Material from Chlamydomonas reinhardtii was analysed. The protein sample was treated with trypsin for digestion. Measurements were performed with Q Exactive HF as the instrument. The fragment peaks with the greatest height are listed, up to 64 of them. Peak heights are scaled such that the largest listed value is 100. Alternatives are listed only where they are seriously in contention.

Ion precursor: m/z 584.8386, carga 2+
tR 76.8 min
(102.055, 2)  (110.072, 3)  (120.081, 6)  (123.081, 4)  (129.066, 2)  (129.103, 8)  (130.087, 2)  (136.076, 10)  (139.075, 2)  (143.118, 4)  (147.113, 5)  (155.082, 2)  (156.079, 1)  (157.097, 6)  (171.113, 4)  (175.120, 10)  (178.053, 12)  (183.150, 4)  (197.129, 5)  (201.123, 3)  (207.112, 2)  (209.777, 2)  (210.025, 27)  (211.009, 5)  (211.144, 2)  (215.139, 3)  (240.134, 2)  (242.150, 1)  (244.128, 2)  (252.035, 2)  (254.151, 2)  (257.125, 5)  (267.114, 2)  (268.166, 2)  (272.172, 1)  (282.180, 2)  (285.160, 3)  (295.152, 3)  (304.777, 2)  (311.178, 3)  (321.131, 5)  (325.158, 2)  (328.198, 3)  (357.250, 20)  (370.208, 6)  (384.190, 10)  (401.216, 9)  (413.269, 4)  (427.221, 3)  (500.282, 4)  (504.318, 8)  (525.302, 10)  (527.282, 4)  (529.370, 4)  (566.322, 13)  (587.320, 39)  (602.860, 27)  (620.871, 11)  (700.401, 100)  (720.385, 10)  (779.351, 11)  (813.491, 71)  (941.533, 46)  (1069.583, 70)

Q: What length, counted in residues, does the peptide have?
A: Residue count: 12.

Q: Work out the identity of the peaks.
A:
- y1, 175.120
- y3, 401.216
- y4, 500.282
- y5, 587.320
- y6, 700.401
- y7, 813.491
- y9, 941.533
- y11, 1069.583
- b2, 157.097
- b4, 285.160
- y3-NH3, 384.190
- a2, 129.103
- int GA, 129.066
- int VP, 197.129
- int LS, 201.123
- int GAL, 242.150
- int GAGA, 257.125
- imm. E, 102.055

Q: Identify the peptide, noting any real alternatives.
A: VGAGALLSVPER (confidence 99%)

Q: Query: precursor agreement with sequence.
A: Using the theoretical m/z of 584.8379, one obtains an error of +1.3 ppm.

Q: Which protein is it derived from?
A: Uncharacterized protein (CHLRE_03g145507v5, A8J311), residues 55 to 66.